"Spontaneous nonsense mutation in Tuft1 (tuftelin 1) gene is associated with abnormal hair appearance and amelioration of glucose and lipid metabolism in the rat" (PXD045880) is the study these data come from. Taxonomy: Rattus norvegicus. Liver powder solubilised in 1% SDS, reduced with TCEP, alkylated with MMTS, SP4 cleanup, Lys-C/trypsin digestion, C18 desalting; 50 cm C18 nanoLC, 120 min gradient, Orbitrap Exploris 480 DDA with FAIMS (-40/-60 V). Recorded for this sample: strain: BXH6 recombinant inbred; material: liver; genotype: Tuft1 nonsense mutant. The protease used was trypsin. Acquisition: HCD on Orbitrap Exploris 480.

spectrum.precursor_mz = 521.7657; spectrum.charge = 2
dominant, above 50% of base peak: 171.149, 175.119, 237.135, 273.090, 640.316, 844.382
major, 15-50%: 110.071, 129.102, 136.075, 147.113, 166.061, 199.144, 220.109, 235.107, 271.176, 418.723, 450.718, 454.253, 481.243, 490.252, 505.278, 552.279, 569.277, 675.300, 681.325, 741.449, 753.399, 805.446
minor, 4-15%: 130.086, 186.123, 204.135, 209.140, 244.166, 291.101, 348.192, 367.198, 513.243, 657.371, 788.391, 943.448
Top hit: VVYENAYGK, probability 99%
Theoretical neutral mass: 1041.5131 Da
Precursor error: +3.6 ppm
Explained intensity: 37%
Backbone bonds with an ion: 7 of 8
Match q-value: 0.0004
Organism: Rattus norvegicus
Neutral mass: 1041.517 Da
Peak identities:
| m/z | ion |
|---|---|
| 171.15 | a(2) |
| 844.38 | y(7) |
| 136.08 | Imm-Y |
| 199.14 | b(2) |
| 147.11 | y(1) |
| 129.10 | y(1)-H2O |
| 681.33 | y(6) |
| 552.28 | y(5) |
| 186.12 | y(2)-H2O |
| 943.45 | y(8) |
| 204.14 | y(2) |
| 513.24 | parent-NH3^2 |
| 130.09 | y(1)-NH3 |
| 367.20 | y(3) |